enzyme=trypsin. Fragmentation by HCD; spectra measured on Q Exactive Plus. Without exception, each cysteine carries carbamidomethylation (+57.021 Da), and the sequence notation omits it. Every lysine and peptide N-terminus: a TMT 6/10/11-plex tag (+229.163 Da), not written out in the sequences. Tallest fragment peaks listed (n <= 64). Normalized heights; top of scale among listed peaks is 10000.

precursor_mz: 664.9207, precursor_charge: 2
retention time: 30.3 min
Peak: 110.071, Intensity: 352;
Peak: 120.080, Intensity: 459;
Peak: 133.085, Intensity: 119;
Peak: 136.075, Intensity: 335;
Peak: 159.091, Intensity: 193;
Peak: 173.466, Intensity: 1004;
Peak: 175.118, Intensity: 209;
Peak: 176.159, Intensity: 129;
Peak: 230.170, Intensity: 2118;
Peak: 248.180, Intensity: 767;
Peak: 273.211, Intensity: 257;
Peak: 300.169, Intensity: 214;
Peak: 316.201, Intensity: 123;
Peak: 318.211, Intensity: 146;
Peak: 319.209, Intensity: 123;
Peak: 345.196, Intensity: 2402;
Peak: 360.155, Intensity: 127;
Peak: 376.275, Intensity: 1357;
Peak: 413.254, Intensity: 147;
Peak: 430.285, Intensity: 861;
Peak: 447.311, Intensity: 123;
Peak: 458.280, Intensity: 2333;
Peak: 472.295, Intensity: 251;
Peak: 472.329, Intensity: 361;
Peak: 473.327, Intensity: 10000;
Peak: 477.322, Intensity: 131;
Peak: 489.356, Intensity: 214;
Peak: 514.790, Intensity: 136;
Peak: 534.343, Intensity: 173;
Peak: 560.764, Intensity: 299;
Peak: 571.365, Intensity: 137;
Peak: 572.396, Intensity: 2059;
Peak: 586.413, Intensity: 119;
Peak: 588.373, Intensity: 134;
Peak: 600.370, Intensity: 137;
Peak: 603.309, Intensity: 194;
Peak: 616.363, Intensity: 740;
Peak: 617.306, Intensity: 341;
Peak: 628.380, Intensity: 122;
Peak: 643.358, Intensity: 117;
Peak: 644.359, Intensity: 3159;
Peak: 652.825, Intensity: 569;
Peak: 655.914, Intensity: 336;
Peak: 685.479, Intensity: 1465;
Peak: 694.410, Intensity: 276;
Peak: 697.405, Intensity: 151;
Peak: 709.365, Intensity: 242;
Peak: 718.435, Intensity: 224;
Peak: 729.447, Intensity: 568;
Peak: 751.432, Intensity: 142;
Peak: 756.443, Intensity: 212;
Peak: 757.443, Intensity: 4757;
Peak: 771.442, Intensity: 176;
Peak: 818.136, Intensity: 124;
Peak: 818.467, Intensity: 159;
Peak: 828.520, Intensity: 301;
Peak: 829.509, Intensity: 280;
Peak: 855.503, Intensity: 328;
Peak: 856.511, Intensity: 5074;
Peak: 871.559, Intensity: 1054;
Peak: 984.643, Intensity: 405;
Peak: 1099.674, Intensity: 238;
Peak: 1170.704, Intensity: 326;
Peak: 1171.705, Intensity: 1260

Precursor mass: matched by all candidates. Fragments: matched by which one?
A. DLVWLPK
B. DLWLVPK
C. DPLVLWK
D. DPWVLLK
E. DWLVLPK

The answer is B. b and y ions matched to peaks: 8 for A, 11 for B, 3 for C, 4 for D and 8 for E.

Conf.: 0.99
Matched peaks: 159.09: immonium W | 230.17: cleaved tag | 300.17: int(LW) | 345.20: b1 | 376.28: y1 | 413.25: int(LWL) | 430.29: a2 | 458.28: b2 | 473.33: y2 | 572.40: y3 | 616.36: a3 | 644.36: b3 | 655.91: p-H2O^2 | 685.48: y4 | 729.45: a4 | 757.44: b4 | 828.52: a5 | 856.51: b5 | 871.56: y5 | 984.64: y6